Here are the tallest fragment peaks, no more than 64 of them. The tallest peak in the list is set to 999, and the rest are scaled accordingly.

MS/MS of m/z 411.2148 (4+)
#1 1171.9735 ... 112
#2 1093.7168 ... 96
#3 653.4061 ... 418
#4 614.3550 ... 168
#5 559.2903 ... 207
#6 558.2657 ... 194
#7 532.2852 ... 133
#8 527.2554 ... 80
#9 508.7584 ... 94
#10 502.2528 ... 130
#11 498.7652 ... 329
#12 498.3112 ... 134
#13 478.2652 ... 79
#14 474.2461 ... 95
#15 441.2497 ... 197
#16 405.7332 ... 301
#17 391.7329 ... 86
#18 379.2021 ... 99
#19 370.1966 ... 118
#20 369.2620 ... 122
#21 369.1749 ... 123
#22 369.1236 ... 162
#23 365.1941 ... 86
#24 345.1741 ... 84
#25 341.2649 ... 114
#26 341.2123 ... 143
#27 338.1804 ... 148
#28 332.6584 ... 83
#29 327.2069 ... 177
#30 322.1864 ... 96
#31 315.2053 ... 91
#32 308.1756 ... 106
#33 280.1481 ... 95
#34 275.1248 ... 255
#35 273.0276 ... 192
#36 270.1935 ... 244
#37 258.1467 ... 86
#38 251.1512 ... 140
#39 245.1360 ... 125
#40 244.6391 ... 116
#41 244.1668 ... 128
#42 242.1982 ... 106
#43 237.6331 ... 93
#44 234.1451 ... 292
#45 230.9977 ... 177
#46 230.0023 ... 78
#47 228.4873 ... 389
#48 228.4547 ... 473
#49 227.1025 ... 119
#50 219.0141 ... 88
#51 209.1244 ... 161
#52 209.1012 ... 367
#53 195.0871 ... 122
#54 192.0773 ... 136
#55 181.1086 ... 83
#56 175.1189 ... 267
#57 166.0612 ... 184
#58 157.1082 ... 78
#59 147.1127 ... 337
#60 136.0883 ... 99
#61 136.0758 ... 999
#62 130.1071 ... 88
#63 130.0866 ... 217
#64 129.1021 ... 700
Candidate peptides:
  RRPSALEADSPM[Oxidation]APK | very high, 99%
Mods: oxidation on M12; Mass error: -0.2 ppm; Intensity explained: 25%; Bonds covered: 9 of 14; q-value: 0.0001; Source protein: Kinesin-like protein KIF18B (KIF18B, Q86Y91); Residues: 630-644
Peak annotations: {"y1-H2O": 129.1021, "y1-NH3": 130.0866, "y1-H2O 13C": 130.1071, "y1": 147.1127, "b2^2": 157.1082, "y2": 244.1668, "y5^2": 280.1481, "y3": 315.2053, "b6^2": 341.2123, "b7^2": 405.7332, "b8^2": 441.2497, "b9^2": 498.7652, "y5": 559.2903}

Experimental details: The sample is from Homo sapiens. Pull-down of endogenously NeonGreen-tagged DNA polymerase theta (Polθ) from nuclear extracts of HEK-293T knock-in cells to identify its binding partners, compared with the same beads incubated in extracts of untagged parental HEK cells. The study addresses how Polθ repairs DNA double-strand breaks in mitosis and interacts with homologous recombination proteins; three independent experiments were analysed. Nuclear extracts (5 mg) immunoprecipitated with mNeonGreen-Trap magnetic agarose beads, on-bead trypsin/LysC digestion, C18 StageTip desalting; label-free nanoLC-MS/MS on Orbitrap Exploris 480. Sample conditions: strain: HEK-293T; material: nuclear extract; extract: mNeonGreen-Trap immunoprecipitation. Digestion of the proteins employed trypsin. Spectra were recorded on Orbitrap Exploris 480 using HCD fragmentation.